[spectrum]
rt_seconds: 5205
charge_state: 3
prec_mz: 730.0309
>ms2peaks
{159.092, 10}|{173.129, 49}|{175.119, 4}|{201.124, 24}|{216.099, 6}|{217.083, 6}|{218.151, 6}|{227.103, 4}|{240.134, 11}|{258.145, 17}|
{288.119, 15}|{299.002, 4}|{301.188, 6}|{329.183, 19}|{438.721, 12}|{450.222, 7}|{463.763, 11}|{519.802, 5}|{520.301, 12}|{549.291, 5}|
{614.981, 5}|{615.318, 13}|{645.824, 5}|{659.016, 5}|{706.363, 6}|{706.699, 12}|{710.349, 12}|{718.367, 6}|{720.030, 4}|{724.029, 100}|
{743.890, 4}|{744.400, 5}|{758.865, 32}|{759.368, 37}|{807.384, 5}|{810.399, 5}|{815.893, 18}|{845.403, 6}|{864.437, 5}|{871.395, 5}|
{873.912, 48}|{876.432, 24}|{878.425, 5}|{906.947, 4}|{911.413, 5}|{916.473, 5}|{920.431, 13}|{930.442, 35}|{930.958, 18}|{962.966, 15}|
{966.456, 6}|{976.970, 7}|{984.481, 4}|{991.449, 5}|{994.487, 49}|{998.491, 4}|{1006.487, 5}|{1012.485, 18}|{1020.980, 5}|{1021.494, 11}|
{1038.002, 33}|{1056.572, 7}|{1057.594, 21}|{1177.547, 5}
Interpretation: LSGAIGERIAGGDDPTEVSSEK (confidence 99%)
Mods: none
Calculated monoisotopic mass: 2187.0655 Da
Precursor error: +2.4 ppm
Intensity explained: 52%
Cleavages seen: 10 of 21
Source protein: Kinesin family member 13B (Kif13b, A0A286YCV9)
Position in protein: 840-861
Marked peaks:
- a2, 173.129
- b2, 201.124
- int(SGA), 216.099
- int(SE), 217.083
- b3-H2O, 240.134
- b3, 258.145
- a4, 301.188
- b4, 329.183
- y8++, 438.721
- y4, 450.222
- y5, 549.291
- precursor-H2O+++, 724.029
- y16++, 845.403
- y17++, 873.912
- y8, 876.432
- y20++, 994.487
- b21-H2O++, 1012.485
- b21++, 1021.494
- y21++, 1038.002

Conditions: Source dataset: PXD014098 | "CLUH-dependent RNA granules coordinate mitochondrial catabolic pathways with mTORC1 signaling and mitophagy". The biological source of the sample is Mus musculus. Cleaved with trypsin. Fragmentation was carried out by HCD, with Q Exactive as the instrument.